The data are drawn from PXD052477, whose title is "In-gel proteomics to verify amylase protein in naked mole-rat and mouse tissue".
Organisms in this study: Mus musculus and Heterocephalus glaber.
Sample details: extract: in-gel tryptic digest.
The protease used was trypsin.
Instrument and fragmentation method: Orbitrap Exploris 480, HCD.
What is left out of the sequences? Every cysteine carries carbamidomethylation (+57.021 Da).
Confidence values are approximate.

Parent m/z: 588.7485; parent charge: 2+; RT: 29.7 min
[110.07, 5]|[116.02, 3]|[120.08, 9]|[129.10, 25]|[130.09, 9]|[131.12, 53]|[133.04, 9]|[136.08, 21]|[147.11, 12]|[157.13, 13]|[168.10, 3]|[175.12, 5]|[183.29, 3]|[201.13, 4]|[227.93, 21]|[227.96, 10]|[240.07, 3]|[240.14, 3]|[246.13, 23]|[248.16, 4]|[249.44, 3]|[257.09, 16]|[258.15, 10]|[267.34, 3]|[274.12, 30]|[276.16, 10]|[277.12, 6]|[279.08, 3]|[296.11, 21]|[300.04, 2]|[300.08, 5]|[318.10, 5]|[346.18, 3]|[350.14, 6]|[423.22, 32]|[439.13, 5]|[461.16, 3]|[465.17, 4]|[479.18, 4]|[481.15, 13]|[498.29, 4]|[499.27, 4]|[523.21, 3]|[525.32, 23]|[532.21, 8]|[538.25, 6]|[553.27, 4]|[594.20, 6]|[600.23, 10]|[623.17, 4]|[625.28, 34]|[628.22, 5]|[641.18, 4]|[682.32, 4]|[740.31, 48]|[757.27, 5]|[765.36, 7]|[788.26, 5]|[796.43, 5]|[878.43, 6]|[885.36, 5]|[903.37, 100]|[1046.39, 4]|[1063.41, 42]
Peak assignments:
y1+	147.11
y2+	276.16
y3+	423.22
y4+	538.25
y5+	625.28
y6+	740.31
y7+	903.37
y8+	1063.41
y8++	532.21
b2+	274.12
y1-H2O+	129.10
y1-NH3+	130.09
y2-H2O+	258.15
y7-H2O+	885.36
y8-NH3+	1046.39
a2+	246.13
int. FE	277.12
int. DSD-H2O	300.08
int. DSD	318.10
int. SDF	350.14
int. CYD	439.13
int. DSDF	465.17
int. SDFE	479.18
int. YDSD	481.15
F immonium	120.08
C(cam) immonium	133.04
Y immonium	136.08
Top hit: LCYDSDFEK - firm
Modified residues: only the fixed ones; Chemical formula: C51H73N11O19S; Calculated mass: 1175.4805 Da; Precursor error: +1.7 ppm; Share of listed intensity explained: 63%; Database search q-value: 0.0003; Neutral mass: 1175.482 Da